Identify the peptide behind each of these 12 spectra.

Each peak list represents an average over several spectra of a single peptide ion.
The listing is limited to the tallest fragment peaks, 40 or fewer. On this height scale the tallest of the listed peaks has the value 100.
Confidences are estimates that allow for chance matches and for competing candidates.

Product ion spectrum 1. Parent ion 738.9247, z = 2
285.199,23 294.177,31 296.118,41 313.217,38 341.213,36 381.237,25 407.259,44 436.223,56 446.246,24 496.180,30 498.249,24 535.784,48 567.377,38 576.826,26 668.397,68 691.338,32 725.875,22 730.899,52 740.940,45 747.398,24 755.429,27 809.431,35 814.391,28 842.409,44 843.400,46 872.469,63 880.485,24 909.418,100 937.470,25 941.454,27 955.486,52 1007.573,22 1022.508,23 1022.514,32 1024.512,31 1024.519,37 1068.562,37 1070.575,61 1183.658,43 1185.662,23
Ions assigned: 668.397 -> b6, 1070.575 -> b10, 535.784 -> b10(2+), 407.259 -> y3, 1183.658 -> b11, 809.431 -> y7, 294.177 -> y2, 755.429 -> b7
Interpretation: RVEGIISLSDIFK
Est. probability: 90%
Residues the ladder does not order: R1-I6, L8-D10, F12-K13

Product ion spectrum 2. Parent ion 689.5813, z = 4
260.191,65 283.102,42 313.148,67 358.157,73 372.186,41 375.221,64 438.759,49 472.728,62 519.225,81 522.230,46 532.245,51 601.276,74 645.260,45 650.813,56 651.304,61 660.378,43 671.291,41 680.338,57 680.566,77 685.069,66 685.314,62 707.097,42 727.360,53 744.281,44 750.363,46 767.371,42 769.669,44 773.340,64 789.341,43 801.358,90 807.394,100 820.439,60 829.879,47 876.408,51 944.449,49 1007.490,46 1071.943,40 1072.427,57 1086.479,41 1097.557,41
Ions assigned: 807.394 -> y7, 601.276 -> y11(2+), 358.157 -> internal-IDE, 685.069 -> precursor-18(4+), 260.191 -> y2, 375.221 -> y3, 472.728 -> y8(2+), 685.314 -> precursor-17(4+), 651.304 -> y12(2+) M+1, 650.813 -> y12(2+), 727.360 -> b6-18, 876.408 -> y23(3+), 944.449 -> y8, 750.363 -> y6
Interpretation: QLLDFQHDTIDEVGAEHGPFMDLK
Est. probability: 90%
Residues the ladder does not order: L2-E12, G14-E16, P19-M21, L23-K24

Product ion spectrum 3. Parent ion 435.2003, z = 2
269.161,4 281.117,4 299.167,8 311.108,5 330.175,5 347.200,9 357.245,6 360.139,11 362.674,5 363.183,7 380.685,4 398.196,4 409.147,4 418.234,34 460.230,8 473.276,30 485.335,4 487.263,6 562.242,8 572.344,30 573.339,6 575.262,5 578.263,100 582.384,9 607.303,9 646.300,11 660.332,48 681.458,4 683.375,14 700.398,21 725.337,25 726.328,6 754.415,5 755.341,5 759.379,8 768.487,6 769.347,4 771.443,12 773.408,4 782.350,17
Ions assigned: 578.263 -> y5, 418.234 -> y4, 725.337 -> y6, 782.350 -> y7, 347.200 -> y3, 726.328 -> y6 M+1, 330.175 -> y3-17, 281.117 -> y5-17(2+)
Interpretation: SGFC(+57.02)AATR
Est. probability: 99%
Residues the ladder does not order: A6-R8

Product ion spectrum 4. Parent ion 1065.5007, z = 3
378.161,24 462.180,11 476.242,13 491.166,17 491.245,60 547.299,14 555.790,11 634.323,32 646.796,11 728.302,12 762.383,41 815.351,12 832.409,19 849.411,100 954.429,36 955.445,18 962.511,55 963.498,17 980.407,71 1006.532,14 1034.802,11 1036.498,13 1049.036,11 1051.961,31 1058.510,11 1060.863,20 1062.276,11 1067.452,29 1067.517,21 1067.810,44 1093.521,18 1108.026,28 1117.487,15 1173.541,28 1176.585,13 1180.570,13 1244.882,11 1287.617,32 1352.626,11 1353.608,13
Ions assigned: 849.411 -> y7, 980.407 -> b8, 491.245 -> b4, 962.511 -> y8, 762.383 -> y6, 954.429 -> y17(2+), 1287.617 -> b11, 634.323 -> y5, 1108.026 -> y20(2+), 1173.541 -> y21(2+), 378.161 -> b3, 832.409 -> y7-17, 1093.521 -> y9, 547.299 -> y4, 1180.570 -> y10, 646.796 -> y11-17(2+), 1352.626 -> y24(2+)
Interpretation: TEFLPTC(+57.02)MPPLPESVDAESMLSQSC(+57.02)VLR
Est. probability: 90%
Residues the ladder does not order: T1-F3, P5-C7, P9-L11, P12-E18, C25-R28

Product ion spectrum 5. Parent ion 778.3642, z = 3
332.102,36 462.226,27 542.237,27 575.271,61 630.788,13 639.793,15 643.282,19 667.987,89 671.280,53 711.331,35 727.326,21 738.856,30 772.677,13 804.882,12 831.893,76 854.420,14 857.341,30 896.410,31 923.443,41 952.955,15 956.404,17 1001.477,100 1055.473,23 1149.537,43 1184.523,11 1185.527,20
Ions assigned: 1001.477 -> y18(2+), 667.987 -> y18(3+), 831.893 -> y15(2+), 575.271 -> y10(2+), 671.280 -> b6, 1149.537 -> y10, 923.443 -> y8, 332.102 -> b3, 896.410 -> y16(2+), 738.856 -> y13(2+), 857.341 -> b8, 462.226 -> y8(2+), 542.237 -> b5, 1055.473 -> b10, 727.326 -> y6, 643.282 -> a6, 956.404 -> b9, 639.793 -> y11(2+), 952.955 -> y17(2+), 772.677 -> precursor-17(3+), 630.788 -> y11-18(2+), 1184.523 -> b11
Interpretation: SDEPLEGEVVEPEPVEADQHK
Est. probability: 99%
Residues the ladder does not order: S1-E3, G7-E8, P12-E13, P14-V15, E16-K21

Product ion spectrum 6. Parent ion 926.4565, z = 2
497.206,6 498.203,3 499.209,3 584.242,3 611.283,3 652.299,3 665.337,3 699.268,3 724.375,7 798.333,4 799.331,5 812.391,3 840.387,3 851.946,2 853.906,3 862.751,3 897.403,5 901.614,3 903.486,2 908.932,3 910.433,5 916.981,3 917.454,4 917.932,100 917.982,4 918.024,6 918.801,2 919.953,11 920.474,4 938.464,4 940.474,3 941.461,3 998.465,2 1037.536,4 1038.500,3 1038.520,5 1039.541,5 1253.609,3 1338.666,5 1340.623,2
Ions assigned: 917.932 -> precursor-17(2+), 724.375 -> y5, 497.206 -> b4-17, 897.403 -> b8-17, 1338.666 -> y11, 917.454 -> precursor-18(2+), 938.464 -> y7, 920.474 -> y7-18, 798.333 -> b7-17, 1037.536 -> y8, 699.268 -> b6-17, 611.283 -> y4, 584.242 -> b5-17, 853.906 -> y14-17(2+), 498.203 -> y3
Interpretation: QTFHSDVVVDLIC(+57.02)YR
Est. probability: 90%
Residues the ladder does not order: Q1-H4, S5-V7, V9-D10, C13-R15

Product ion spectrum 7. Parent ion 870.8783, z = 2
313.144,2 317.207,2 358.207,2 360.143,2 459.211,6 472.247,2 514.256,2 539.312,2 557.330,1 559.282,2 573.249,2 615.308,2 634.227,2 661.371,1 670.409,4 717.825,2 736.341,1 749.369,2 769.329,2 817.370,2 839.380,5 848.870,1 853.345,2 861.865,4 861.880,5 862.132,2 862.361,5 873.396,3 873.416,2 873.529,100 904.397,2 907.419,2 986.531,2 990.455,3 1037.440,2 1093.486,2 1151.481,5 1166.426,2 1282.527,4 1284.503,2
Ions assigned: 459.211 -> b5, 862.361 -> precursor-17(2+), 861.880 -> precursor-18(2+), 1151.481 -> y10, 1282.527 -> y11, 358.207 -> y3, 472.247 -> y4, 360.143 -> b4, 907.419 -> y8, 559.282 -> y5
Interpretation: TSGNVMDENSFSNPNK
Est. probability: 90%
Residues the ladder does not order: T1-N4, D7-E8, N9-F11, P14-K16

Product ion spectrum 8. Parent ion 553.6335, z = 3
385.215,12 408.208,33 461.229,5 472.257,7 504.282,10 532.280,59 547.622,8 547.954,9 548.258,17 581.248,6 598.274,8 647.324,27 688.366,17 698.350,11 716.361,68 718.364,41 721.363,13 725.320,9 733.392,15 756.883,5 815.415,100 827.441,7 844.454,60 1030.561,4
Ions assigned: 815.415 -> y8, 716.361 -> b6, 844.454 -> b7, 532.280 -> b4, 718.364 -> y7, 408.208 -> y8(2+), 647.324 -> y6, 688.366 -> a6, 548.258 -> y5, 721.363 -> b13(2+), 385.215 -> b3, 698.350 -> b6-18, 504.282 -> a4, 547.954 -> precursor-17(3+), 598.274 -> internal-PAVSNE, 547.622 -> precursor-18(3+), 827.441 -> b7-17, 472.257 -> y9(2+), 461.229 -> y4, 756.883 -> b14(2+)
Interpretation: RVEFPSKPAVSNEAK
Est. probability: 99%
Residues the ladder does not order: R1-E3, P5-S6, N12-E13

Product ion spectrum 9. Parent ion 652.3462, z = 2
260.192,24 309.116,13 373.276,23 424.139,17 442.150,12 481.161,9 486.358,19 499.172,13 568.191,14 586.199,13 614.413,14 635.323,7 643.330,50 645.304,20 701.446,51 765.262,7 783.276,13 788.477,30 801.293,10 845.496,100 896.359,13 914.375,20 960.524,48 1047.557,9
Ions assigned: 845.496 -> y8, 701.446 -> y6, 643.330 -> precursor-18(2+), 960.524 -> y9, 788.477 -> y7, 260.192 -> y2, 373.276 -> y3, 914.375 -> b10-17, 486.358 -> y4, 614.413 -> y5, 586.199 -> b7-17, 499.172 -> b6-17, 442.150 -> b5-17, 801.293 -> b9-17, 1047.557 -> y10
Interpretation: QAGSDGSSQLILK
Est. probability: 99%
Residues the ladder does not order: Q1-G3, L12-K13

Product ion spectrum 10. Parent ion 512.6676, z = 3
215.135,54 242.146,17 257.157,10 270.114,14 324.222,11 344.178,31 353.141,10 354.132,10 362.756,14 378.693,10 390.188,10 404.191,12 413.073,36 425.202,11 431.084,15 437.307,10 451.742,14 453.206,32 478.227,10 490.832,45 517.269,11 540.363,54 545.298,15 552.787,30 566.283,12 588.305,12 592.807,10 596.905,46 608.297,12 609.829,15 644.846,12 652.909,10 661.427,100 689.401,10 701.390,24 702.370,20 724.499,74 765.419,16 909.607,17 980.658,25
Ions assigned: 661.427 -> y12(2+), 724.499 -> y6, 540.363 -> y10(2+), 215.135 -> b2, 596.905 -> y11(2+), 490.832 -> y9(2+), 344.178 -> b3, 980.658 -> y9, 909.607 -> y8, 362.756 -> y6(2+), 324.222 -> internal-PLL, 257.157 -> internal-AGK, 437.307 -> internal-PLLL, 652.909 -> y12-17(2+)
Interpretation: TLELVAGKPLLLLR
Est. probability: 90%
Residues the ladder does not order: T1-L2, G7-K8, P9-R14

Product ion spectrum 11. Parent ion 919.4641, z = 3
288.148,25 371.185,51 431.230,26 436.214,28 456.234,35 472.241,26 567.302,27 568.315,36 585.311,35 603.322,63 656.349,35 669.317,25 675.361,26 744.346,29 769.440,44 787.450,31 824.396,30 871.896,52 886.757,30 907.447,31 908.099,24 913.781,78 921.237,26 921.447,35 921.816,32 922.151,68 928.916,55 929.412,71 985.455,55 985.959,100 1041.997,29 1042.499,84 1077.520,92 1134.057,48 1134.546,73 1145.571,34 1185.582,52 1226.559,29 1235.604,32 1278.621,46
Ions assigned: 985.959 -> y17(2+) M+1, 1077.520 -> y19(2+), 913.781 -> precursor-17(3+), 1134.546 -> y20(2+) M+1, 929.412 -> y16(2+) M+1, 603.322 -> b6, 985.455 -> y17(2+), 928.916 -> y16(2+), 871.896 -> y15(2+), 371.185 -> b4-18, 1134.057 -> y20(2+), 1278.621 -> y23(2+), 769.440 -> b8-18, 656.349 -> b7-18, 585.311 -> b6-18, 787.450 -> b8, 1041.997 -> y18(2+), 288.148 -> b3
Interpretation: SLSTTLAIINTDDKPFSFNSALHTY
Est. probability: 90%
Residues the ladder does not order: S1-L2, T11-Y25

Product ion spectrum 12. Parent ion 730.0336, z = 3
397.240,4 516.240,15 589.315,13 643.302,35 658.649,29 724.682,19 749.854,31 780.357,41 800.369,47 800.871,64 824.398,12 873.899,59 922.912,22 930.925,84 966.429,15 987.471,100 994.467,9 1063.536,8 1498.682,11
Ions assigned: 987.471 -> y16(2+), 930.925 -> y15(2+), 800.871 -> y13(2+) M+1, 873.899 -> y14(2+), 800.369 -> y13(2+), 780.357 -> y6, 643.302 -> y5, 749.854 -> y12(2+), 658.649 -> y16(3+), 966.429 -> y7, 589.315 -> b5, 1498.682 -> y12
Interpretation: TIINFTGLQYAWHDFFSK
Est. probability: 90%
Residues the ladder does not order: T1-I2, G7-A11, D14-K18

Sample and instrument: Sample origin: Zea mays. MS2 fragmentation method: CID.